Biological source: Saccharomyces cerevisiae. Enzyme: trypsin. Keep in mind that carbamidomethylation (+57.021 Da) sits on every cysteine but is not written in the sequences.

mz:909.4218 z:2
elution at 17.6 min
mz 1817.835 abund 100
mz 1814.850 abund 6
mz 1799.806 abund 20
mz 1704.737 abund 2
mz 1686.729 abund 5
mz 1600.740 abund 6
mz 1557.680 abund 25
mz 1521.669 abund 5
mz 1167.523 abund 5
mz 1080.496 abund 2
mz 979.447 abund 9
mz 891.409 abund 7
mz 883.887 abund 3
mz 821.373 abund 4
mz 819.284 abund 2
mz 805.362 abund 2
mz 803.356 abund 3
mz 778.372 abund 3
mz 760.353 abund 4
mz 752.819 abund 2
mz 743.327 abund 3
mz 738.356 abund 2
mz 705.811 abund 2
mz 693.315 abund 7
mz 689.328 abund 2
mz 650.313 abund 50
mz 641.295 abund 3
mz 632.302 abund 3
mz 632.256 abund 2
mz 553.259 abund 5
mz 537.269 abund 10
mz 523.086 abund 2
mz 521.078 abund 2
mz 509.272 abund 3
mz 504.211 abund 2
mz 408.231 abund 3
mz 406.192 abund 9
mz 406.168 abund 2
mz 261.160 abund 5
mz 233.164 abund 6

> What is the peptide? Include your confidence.
IFFENSTSNQPFGDSK
ID confidence: firm

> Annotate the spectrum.
1817.835	p
650.313	y(6)
1557.680	y(14)
537.269	b(4)
406.192	y(4)
979.447	y(9)
233.164	a(2)
553.259	y(5)
261.160	b(2)
1686.729	y(15)-H2O
1167.523	y(11)
760.353	y(7)-H2O
821.373	b(7)-H2O
408.231	b(3)
778.372	y(7)
509.272	a(4)
641.295	y(12)++
632.302	y(6)-H2O
1704.737	y(15)
504.211	int. PFGDS
705.811	y(13)++
1080.496	y(10)

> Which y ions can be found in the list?
y4, y5, y6, y7, y9, y10, y11, y12, y13, y14 and y15.